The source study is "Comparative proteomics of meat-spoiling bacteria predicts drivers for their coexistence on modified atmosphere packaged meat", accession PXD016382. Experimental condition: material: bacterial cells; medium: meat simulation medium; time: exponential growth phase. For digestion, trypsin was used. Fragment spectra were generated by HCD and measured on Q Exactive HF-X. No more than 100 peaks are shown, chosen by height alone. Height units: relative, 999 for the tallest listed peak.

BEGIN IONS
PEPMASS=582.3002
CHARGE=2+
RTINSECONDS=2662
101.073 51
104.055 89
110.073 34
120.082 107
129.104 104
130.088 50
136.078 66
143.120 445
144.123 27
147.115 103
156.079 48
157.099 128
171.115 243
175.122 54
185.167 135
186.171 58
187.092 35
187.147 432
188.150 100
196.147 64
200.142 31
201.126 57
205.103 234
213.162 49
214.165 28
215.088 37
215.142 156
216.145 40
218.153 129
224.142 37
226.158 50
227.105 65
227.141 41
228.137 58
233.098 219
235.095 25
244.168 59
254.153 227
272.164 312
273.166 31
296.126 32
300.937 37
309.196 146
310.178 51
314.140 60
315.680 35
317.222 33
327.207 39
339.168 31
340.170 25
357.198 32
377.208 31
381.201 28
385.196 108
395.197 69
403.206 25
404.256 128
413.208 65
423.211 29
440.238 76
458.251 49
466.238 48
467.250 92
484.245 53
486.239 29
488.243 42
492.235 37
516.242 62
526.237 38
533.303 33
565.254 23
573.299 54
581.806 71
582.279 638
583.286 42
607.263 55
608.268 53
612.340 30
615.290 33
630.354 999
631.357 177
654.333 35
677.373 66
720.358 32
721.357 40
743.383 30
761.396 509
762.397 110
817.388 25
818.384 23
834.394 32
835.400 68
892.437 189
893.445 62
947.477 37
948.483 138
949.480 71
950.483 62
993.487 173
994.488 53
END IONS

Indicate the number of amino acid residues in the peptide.
It has 11 residues.

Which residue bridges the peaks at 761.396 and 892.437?
A gap of 131.041 fits methionine (M), residue mass 131.040.

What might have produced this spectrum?
GLTMMPESVAK, probability 99%

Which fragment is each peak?
147.115 y1+, 218.153 y2+, 317.222 y3+, 404.256 y4+, 533.303 y5+, 630.354 y6+, 315.680 y6++, 761.396 y7+, 381.201 y7++, 892.437 y8+, 993.487 y9+, 171.115 b2+, 272.164 b3+, 403.206 b4+, 129.104 y1-H2O+, 130.088 y1-NH3+, 200.142 y2-H2O+, 201.126 y2-NH3+, 612.340 y6-H2O+, 743.383 y7-H2O+, 488.243 y9-H2O++, 254.153 b3-H2O+, 385.196 b4-H2O+, 516.242 b5-H2O+, 143.120 a2+, 244.168 a3+, 573.299 precursor-H2O++, 187.147 internal-LT-CO, 205.103 internal-TM-CO, 215.088 internal-TM-H2O, 215.142 internal-LT, 227.105 internal-PE, 233.098 internal-TM, 296.126 internal-PES-H2O, 314.140 internal-PES, 413.208 internal-PESV, 484.245 internal-PESVA, 104.055 Imm-M, 144.123 a2+ M+1, 188.150 internal-LT-CO M+1, 216.145 internal-LT M+1, 273.166 b3+ M+1, 631.357 y6+ M+1, 762.397 y7+ M+1, 893.445 y8+ M+1, 994.488 y9+ M+1

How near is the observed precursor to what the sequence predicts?
Calculation gives m/z 582.2936, hence an error of +11.4 ppm.

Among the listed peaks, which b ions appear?
b2, b3 and b4.